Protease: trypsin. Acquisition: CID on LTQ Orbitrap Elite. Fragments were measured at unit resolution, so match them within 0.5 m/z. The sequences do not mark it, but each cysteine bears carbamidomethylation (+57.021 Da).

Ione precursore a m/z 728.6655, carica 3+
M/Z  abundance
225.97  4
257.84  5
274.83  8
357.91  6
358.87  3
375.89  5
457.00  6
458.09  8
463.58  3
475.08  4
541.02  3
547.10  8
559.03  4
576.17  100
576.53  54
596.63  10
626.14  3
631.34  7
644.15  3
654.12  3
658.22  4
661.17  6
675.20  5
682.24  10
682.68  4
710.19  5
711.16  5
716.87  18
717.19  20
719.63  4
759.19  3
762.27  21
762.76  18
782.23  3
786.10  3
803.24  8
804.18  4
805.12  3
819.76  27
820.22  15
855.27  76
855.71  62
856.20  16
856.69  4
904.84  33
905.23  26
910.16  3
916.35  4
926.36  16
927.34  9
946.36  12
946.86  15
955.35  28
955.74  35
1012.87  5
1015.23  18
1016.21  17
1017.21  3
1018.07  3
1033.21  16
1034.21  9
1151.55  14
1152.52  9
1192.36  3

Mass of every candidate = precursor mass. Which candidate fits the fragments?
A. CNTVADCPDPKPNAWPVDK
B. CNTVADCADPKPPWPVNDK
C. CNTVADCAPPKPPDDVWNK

The peptide is CNTVADCPDPKPNAWPVDK (A). Matched b and y ions by option: 19 for A, 12 for B and 11 for C.

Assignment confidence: 0.99
Peak identities:
  576.17 y10^2
  855.27 y15^2
  955.74 y17^2
  904.84 y16^2
  819.76 y14^2
  762.76 y13^2
  1015.23 b9-18
  926.36 y8
  1033.21 b9
  1151.55 y10
  946.36 y17-18^2
  682.24 y12^2
  927.34 y8+i
  1034.21 b9+i
  1152.52 y10+i
  803.24 b7-18
  274.83 b2
  661.17 b6
  375.89 b3
  475.08 b4